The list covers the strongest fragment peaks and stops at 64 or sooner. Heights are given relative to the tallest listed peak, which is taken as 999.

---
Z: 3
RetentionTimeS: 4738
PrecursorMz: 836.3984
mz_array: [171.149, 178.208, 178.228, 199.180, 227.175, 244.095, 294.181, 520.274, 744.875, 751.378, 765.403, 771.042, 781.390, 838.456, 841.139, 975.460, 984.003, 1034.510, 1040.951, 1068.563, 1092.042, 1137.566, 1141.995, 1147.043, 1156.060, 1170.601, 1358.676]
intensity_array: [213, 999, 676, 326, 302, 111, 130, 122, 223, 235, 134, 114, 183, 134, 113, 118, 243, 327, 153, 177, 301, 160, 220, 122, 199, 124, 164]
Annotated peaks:
751.378  y6
1068.563  y9
975.460  y17²⁺
1040.951  y18²⁺
227.175  b2
199.180  a2
Candidates: {"LLAEMDSQFDSTTGFLGK[+114.0429]TM[+15.9949]GK": "45%", "LLAEMDSQFDSTTGFLGKTM[+15.9949]GK[+114.0429]": "15%"}
The doubt is over which residue is modified.
Measured neutral mass: 2506.173 Da

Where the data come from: Organism of origin: Homo sapiens. The sample: strain: HEK293T; material: cells; extract: K-ε-GG ubiquitin remnant peptide enrichment. Cleavage enzyme: trypsin. The mass spectrometer used was Orbitrap Fusion Lumos, with HCD as the fragmentation method.